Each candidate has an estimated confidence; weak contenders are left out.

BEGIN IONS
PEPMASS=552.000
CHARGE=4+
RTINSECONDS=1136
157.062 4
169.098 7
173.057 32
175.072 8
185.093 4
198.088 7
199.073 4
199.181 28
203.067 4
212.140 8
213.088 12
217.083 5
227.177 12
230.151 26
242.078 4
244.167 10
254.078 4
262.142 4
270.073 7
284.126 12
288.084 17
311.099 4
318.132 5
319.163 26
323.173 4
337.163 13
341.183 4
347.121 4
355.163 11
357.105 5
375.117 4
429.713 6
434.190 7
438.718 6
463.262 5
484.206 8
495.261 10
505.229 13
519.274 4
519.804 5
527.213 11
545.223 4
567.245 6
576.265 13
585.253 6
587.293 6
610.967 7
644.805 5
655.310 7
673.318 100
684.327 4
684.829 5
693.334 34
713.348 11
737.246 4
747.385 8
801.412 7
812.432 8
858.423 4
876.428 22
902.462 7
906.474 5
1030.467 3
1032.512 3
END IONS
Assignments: y2 +DK (262.142), y3 +G (319.163), y4 +D (434.190), y5 +A (505.229), y6 +A (576.265), y7 +P (673.318), y7 2+ (337.163), y8 +K (801.412), y9 +T (902.462), y12 2+ +AAE (587.293), y13 2+ +D (644.805), y14 2+ +P (693.334), y18 3+ (610.967), b2 +N(+0.98)G (173.057), b3 +D (288.084), b4 +S (375.117), y7-H2O (655.310), y14-H2O 2+ (684.327), b3-H2O (270.073), b4-H2O (357.105), a4 (347.121), internal SS-H2O (157.062), internal PA (169.098), internal SS (175.072), internal PD-CO (185.093), internal SE-H2O (199.073), internal DS (203.067), internal TK-H2O (212.140), internal PD (213.088), internal SE (217.083), internal TK (230.151), internal PDA (284.126), internal SET (318.132), internal KPD (341.183), internal PDAA (355.163), internal PDAAE (484.206), internal PAADGD (527.213), internal PDAAET (585.253), y14-H2O 2+ isotope (684.829)
Call: N(+0.98)GDSSETKPDAAETKPAADGDK
Confidence in the match: almost certain
Modified residues: deamidation on N1
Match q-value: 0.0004
From protein: A kinase (PRKA) anchor protein 8-like (akap8l, A0A671TD72)
Residues: 308-329
Species: Sparus aurata
Observed mass: 2203.971 Da

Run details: The sample was sourced from Sparus aurata. Conditions of this sample: material: skin mucus; treatment: hypoxia. Digestion enzyme: trypsin. The instrument in this experiment was Q Exactive.